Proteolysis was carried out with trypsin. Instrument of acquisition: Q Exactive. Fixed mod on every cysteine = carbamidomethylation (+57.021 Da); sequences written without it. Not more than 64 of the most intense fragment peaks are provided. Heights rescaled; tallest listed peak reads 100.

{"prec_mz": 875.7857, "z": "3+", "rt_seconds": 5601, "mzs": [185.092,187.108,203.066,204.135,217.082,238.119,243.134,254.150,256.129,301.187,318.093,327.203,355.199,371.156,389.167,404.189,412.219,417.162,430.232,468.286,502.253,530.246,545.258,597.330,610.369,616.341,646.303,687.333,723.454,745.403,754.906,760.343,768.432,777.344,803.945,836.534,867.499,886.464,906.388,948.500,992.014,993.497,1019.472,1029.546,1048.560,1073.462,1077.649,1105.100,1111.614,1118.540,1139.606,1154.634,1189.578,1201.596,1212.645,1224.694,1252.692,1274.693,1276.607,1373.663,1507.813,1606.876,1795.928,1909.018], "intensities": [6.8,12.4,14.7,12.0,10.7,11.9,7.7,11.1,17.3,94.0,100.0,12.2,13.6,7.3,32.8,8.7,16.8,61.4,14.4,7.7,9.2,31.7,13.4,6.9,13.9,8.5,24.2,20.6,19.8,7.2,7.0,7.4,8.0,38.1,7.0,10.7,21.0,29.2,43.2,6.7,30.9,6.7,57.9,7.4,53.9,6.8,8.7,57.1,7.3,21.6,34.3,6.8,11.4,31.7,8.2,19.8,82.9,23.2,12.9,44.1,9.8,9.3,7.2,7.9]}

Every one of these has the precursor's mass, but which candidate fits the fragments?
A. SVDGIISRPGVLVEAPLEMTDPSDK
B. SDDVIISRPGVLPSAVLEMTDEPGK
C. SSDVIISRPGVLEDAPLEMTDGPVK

B = SDDVIISRPGVLPSAVLEMTDEPGK.

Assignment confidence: confident
Annotation: 318.093 b3; 301.187 y3; 1252.692 b12; 417.162 b4; 1019.472 y9; 1105.100 y21^2+; 1048.560 y20^2+; 1373.663 y13; 906.388 y8; 777.344 y7; 1139.606 b11; 389.167 a4; 530.246 b5; 992.014 y19^2+; 886.464 b8; 646.303 y6; 1118.540 y10; 687.333 y13^2+; 1224.694 a12; 256.129 PSA internal; 412.219 y4-H2O; 203.066 b2; 430.232 y4; 355.199 PSAV internal; 545.258 y5; 1276.607 y12; 187.108 y2-NH3; 204.135 y2; 238.119 PSA-H2O internal; 1189.578 y11; 254.150 PGV internal; 217.082 TD internal; 1507.813 b15; 1606.876 b16; 502.253 a5; 243.134 LE internal; 468.286 PSAVL internal; 1111.614 a11; 745.403 b15-H2O^2+; 803.945 b16^2+; 1154.634 y22^2+; 185.092 PS internal; 948.500 y18^2+